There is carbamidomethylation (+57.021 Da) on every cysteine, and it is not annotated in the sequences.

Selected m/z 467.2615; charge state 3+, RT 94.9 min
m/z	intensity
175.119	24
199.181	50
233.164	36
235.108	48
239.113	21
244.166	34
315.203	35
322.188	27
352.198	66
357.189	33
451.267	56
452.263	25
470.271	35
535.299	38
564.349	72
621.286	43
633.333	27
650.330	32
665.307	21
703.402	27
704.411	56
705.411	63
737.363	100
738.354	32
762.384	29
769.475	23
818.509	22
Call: THLVIVSDNVFR (prob. 0.99)
Modifications: none; Molecular formula: C63H102N18O18; Calculated mass: 1398.7619 Da; Error: +0.5 ppm; Bonds covered: 9 of 11; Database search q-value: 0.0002; Organism: Aquifex aeolicus
Ions assigned:
| m/z | ion |
|---|---|
| 175.12 | y1+ |
| 239.11 | b2+ |
| 322.19 | y2+ |
| 352.20 | b3+ |
| 451.27 | b4+ |
| 535.30 | y4+ |
| 564.35 | b5+ |
| 650.33 | y5+ |
| 737.36 | y6+ |

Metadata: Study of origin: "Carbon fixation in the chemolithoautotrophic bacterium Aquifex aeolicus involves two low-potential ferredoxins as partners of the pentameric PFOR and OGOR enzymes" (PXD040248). Sample organism: Aquifex aeolicus. Experimental condition: strain: VF5; material: cells; medium: SME mineral medium with H2/CO2 and thiosulfate; time: late exponential phase; extract: soluble fraction. Digest: trypsin. Spectra were acquired by HCD fragmentation; the instrument was Q Exactive.